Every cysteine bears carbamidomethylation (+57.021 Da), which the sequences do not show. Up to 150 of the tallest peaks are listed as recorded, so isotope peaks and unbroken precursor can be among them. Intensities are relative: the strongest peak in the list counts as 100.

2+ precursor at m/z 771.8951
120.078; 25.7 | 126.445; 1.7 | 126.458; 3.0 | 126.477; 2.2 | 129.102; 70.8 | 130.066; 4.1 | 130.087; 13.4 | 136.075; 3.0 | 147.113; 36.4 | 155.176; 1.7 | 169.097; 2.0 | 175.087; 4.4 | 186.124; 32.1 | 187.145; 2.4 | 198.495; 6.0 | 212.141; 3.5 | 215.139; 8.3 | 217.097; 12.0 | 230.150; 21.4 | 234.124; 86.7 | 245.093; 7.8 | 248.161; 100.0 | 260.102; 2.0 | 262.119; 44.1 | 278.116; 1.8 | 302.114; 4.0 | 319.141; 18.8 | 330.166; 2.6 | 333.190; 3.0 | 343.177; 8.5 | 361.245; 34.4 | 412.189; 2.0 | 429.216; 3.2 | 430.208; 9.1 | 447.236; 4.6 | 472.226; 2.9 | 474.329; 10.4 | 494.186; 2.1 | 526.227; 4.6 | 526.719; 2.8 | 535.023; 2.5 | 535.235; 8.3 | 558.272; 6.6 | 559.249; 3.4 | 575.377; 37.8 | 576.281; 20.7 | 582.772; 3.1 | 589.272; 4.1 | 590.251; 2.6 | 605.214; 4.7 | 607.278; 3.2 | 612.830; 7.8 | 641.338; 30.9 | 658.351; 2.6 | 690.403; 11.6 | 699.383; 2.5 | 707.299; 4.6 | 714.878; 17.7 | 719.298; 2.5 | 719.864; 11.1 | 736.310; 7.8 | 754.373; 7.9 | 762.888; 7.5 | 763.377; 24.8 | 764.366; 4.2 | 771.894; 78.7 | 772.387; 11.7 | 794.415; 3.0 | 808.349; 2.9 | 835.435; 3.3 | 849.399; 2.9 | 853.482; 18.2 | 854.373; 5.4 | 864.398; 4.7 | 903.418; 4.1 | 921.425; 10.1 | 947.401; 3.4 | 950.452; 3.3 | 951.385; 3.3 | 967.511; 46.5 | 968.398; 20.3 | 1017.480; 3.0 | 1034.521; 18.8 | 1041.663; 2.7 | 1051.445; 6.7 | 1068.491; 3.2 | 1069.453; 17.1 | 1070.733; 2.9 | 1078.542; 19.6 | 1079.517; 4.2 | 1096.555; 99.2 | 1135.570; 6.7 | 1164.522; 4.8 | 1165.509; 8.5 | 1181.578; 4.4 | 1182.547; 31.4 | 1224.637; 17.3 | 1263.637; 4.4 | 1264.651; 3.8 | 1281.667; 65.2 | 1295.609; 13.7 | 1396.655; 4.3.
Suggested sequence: NFGKENYDTLITK (prob. 99%)
Theoretical neutral mass: 1541.7726 Da
Backbone bonds with an ion: 11 of 12
From protein: Vacuolar protein sorting-associated protein 35 (SMACR_01064, A0A8S8ZM29)
Residues: 730-742
Identified fragments:
y1 147.113
y2 248.161
y3 361.245
y4 474.329
y5 575.377
y6 690.403
y8 967.511
y9 1096.555
y10 1224.637
y10++ 612.830
y11 1281.667
y11++ 641.338
y12++ 714.878
b2 262.119
b3 319.141
b4 447.236
b5 576.281
b9 1069.453
b9++ 535.235
b10 1182.547
y1-H2O 129.102
y1-NH3 130.087
y2-H2O 230.150
y9-H2O 1078.542
y9-NH3 1079.517
b2-NH3 245.093
b3-NH3 302.114
b4-NH3 430.208
b5-H2O 558.272
b5-NH3 559.249
b8-NH3 951.385
b9-H2O 1051.445
b9-H2O++ 526.227
b9-NH3++ 526.719
b10-H2O 1164.522
b10-NH3 1165.509
b10-H2O++ 582.772
a2 234.124
precursor-H2O++ 762.888
precursor-NH3++ 763.377
precursor++ 771.894
internal GK 186.124
internal TL-CO 187.145
internal TL 215.139
internal NY 278.116
internal DTL 330.166
internal FGK 333.190
internal NYDT 494.186
imm. Y 136.075

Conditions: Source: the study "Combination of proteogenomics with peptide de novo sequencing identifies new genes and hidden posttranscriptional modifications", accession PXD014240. The sample under study is from Sordaria macrospora. Conditions of this sample: strain: R19027 (wild type); genotype: wild type; genome: PRJNA391581; material: mycelium; time: 7 days; medium: BMM liquid medium; method: trypsin digestion, pH 8. Proteins were cut into peptides with trypsin.